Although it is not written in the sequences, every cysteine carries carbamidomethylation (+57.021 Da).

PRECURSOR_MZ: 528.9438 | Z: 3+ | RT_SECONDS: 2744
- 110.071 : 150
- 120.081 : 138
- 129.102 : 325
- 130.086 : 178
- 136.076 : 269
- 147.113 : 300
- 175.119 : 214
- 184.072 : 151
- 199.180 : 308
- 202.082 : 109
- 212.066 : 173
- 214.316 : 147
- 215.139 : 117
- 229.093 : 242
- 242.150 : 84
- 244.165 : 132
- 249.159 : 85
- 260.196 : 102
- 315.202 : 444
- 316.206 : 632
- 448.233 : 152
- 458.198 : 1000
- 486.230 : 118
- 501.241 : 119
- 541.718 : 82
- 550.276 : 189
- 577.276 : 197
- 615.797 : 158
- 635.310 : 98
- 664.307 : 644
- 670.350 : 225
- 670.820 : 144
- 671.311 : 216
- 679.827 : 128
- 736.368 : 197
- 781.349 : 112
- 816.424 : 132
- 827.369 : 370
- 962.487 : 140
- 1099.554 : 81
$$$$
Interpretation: ILQMHSNSREEIK
Confidence: confident
PTMs: none | Formula: C66H113N21O22S | Calculated mass: 1583.8090 Da | Bond coverage: 7 of 12 | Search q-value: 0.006 | Precursor neutral mass: 1583.810 Da
Assignments:
ion	m/z
immonium H	110.071
y1-18	129.102
y1-17	130.086
y1	147.113
a2	199.180
y2	260.196
y9^2+	550.276
y10^2+	615.797
y11-18^2+	670.820
y11-17^2+	671.311
y11^2+	679.827
y12^2+	736.368
y8	962.487
y9	1099.554

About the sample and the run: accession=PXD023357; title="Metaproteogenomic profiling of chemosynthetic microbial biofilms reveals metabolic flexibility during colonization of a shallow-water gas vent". Experimental condition: organism: microbial mat metagenome (Epsilon- and Gammaproteobacteria); material: filamentous microbial biofilm; setting: shallow-water marine gas vent, about 3 m depth; extract: total protein, Laemmli buffer and urea, in-gel trypsin digest; method: label-free nanoLC-MS/MS, C18, Q Exactive HF, data-dependent acquisition. The protease used was trypsin.